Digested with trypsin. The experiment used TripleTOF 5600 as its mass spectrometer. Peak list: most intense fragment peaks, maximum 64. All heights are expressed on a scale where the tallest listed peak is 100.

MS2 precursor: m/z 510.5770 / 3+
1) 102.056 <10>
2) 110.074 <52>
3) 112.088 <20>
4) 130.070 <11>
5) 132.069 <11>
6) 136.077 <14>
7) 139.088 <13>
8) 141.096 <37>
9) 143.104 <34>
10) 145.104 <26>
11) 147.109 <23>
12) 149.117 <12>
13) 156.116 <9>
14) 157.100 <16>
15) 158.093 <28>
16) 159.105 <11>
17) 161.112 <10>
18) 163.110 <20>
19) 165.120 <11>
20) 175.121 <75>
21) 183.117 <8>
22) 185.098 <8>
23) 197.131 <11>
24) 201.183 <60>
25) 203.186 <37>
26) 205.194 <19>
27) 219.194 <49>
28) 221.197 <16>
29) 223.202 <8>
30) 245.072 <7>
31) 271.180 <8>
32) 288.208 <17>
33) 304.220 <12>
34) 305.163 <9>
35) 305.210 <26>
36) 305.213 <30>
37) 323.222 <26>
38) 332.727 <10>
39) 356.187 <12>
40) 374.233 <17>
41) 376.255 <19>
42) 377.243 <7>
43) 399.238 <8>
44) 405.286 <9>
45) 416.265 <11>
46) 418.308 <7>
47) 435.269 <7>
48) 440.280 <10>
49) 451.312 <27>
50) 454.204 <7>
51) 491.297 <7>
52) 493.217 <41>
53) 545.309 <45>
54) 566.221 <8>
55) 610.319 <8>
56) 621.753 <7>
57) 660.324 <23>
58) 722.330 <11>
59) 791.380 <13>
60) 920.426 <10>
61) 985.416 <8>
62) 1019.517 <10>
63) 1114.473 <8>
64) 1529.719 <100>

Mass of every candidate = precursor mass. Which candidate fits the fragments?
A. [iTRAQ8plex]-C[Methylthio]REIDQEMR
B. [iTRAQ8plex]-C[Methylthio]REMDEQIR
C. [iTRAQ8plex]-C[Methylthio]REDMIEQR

B fits best. Matching b and y ions: 5 for A, 12 for B and 8 for C.

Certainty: confident, 99%
Fragment assignments: 102.056 Imm-E; 112.088 Imm-R-NH3; 158.093 y1-NH3; 175.121 y1; 271.180 y2-NH3; 288.208 y2; 305.213 tag ion; 399.238 y3-NH3; 416.265 y3; 454.204 b1; 493.217 b5²⁺; 545.309 y4; 610.319 b2; 660.324 y5; 722.330 b3-NH3; 791.380 y6; 920.426 y7; 985.416 b5; 1114.473 b6